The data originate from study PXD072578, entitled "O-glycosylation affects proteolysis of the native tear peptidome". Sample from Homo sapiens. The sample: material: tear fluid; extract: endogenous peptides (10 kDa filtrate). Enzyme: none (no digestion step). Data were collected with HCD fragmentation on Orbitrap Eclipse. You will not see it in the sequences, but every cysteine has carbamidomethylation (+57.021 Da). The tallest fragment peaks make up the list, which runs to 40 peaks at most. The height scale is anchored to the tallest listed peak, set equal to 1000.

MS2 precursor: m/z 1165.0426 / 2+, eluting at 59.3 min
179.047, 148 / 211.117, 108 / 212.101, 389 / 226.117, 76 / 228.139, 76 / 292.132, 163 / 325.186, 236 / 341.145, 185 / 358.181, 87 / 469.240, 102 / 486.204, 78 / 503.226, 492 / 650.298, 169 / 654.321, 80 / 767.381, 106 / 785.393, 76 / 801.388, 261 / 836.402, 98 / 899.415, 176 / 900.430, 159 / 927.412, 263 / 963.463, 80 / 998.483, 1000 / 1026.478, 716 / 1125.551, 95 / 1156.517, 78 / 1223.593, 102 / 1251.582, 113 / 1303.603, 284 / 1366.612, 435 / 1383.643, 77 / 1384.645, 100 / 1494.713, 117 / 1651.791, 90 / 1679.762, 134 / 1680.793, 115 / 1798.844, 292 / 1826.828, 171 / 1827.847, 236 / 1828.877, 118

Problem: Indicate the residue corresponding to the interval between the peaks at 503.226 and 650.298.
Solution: The two peaks differ by 147.072; this matches phenylalanine (F), residue mass 147.068.

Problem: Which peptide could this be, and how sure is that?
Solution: ARFFSASCVPGADKGQFPNLC - 99%

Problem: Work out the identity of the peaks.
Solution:
179.047  y1+
211.117  b2-NH3+
212.101  int(PN)
226.117  int(PGA)
292.132  y2+
325.186  int(PNL)
341.145  int(PGAD)
358.181  b3-NH3+
469.240  int(PGADK)
486.204  y4-NH3+
503.226  y4+
650.298  y5+
767.381  b7+
899.415  a8+
927.412  b8+
963.463  y8+
998.483  a9+
1026.478  b9+
1156.517  parent-NH3++
1223.593  a12+
1251.582  b12+
1303.603  y12+
1366.612  b13+
1384.645  y13-H2O+
1494.713  b14+
1651.791  a16+
1679.762  b16+
1826.828  b17+

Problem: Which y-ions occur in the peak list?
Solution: y1, y2, y4, y5, y8 and y12.